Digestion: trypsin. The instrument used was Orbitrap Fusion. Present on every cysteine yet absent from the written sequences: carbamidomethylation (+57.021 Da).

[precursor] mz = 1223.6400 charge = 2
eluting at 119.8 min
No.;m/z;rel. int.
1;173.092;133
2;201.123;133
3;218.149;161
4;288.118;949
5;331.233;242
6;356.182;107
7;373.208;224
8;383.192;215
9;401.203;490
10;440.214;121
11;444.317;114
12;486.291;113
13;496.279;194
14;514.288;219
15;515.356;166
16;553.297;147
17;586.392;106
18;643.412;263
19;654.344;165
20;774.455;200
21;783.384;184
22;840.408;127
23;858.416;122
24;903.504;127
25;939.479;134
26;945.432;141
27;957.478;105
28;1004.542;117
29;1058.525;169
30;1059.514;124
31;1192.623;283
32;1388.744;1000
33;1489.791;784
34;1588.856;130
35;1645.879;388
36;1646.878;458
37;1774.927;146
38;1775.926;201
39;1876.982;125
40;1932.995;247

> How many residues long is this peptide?
Residue count: 25.

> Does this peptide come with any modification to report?
Modifications to report: none.

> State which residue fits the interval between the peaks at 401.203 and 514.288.
Measured gap 113.085 versus residue mass 113.084: a match to leucine or isoleucine (L/I).

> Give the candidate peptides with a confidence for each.
TADLLGTEGVTPVSTTEMGAAILAK - 0.99

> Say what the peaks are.
mz,ion
1388.744,y14
288.118,b3
1489.791,y15
401.203,b4
1646.878,y17 M+1
1645.879,y17
1192.623,y12
643.412,y7
1932.995,y20
331.233,y3
373.208,a4
514.288,b5
383.192,b4-18
1775.926,y18 M+1
774.455,y8
496.279,b5-18
783.384,b8-18
1058.525,b11
515.356,y5
654.344,b7-18
218.149,y2
553.297,b6-18
1774.927,y18
939.479,b10-18
173.092,b2
201.123,y2-17
1588.856,y16
903.504,y9
840.408,b9-18
858.416,b9
1004.542,y10
444.317,y4
486.291,a5
586.392,y6
957.478,b10

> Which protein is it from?
3-isopropylmalate dehydrogenase (leuB, Q5LWZ5, Ruegeria pomeroyi), residues 338 to 362.

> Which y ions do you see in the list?
y2, y3, y4, y5, y6, y7, y8, y9, y10, y12, y14, y15, y16, y17, y18 and y20.